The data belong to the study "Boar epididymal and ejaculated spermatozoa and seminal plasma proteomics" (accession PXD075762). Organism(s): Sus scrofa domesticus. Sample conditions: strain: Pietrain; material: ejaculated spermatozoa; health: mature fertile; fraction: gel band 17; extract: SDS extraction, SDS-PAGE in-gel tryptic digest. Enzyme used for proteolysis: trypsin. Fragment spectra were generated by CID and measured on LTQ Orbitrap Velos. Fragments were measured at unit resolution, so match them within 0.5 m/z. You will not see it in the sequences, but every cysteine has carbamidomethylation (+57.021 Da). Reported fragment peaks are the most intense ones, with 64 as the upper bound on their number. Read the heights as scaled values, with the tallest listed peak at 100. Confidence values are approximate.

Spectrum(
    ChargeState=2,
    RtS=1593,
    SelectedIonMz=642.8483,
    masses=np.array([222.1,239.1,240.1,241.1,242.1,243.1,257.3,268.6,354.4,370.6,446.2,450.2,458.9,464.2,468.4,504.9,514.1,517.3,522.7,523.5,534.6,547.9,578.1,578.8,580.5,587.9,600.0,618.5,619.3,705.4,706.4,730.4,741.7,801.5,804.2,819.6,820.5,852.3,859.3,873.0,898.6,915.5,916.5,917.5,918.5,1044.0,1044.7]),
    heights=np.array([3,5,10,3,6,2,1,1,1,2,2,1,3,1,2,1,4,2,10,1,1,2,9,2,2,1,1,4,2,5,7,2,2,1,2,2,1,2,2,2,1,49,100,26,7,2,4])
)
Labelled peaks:
ion	m/z
y4	446.2
y5	517.3
y6	618.5
y7	705.4
y9	915.5
y10(2+)	522.7
b2	242.1
b5	580.5
Suggested sequence: (ac)-AQKPISTAAAER
Match probability: 99%
Formula: C54H93N17O19 | Monoisotopic mass: 1283.6834 Da | Explained intensity: 27% | Bonds covered: 6 of 11 | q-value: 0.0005 | Precursor neutral mass: 1283.682 Da